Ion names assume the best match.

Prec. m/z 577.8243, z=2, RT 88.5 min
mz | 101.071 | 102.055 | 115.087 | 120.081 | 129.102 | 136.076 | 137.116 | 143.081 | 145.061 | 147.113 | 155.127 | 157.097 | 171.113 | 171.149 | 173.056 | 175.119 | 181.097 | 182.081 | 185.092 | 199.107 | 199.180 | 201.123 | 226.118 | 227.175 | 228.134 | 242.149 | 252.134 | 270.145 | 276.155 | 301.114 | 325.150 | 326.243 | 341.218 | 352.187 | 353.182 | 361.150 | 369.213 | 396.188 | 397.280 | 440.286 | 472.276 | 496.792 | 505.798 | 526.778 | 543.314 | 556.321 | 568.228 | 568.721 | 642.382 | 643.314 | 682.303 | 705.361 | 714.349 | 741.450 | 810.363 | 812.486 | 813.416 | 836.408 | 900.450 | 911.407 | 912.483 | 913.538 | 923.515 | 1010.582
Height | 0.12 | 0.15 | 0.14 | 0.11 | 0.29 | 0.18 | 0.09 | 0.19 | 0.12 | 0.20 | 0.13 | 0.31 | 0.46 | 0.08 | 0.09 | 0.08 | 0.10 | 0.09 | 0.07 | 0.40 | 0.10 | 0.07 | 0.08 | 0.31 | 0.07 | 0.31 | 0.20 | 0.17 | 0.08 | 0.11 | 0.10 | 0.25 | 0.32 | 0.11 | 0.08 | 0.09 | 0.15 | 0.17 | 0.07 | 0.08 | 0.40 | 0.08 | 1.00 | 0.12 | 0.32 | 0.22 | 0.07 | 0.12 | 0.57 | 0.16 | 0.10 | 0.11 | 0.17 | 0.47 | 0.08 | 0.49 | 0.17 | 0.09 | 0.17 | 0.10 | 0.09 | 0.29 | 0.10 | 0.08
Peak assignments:
147.113 y1+ +K
276.155 y2+ +E
472.276 y4+ +PV
543.314 y5+ +A
642.382 y6+ +V
741.450 y7+ +V
812.486 y8+ +A
913.538 y9+ +T
1010.582 y10+ +P
505.798 y10++
145.061 b1+ +(+43.01)-T
129.102 y1-H2O+
496.792 y10-H2O++
325.150 b3-H2O+
396.188 b4-H2O+
252.134 int PTA-H2O
270.145 int PTA
341.218 int AVVA
369.213 int PTAV
102.055 imm E
Matches:
1. (+43.01)-TPTAVVAPVEK, 0.99
Molecular formula: C51H87N13O17 | Bonds covered: 9 of 10 | Taxon: Homo sapiens | Neutral mass: 1153.634 Da | Order not fixed by the main ion series: P8-V9

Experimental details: Sample species: Homo sapiens. Sample conditions: material: cells; strain: 143B.TK- and its rho0 derivative (mixed); method: SILAC labelling, Q Exactive; silac mix: rho0 cells versus parental 143B.TK- cells. Proteins were cut into peptides with trypsin. MS2 fragmentation method: HCD.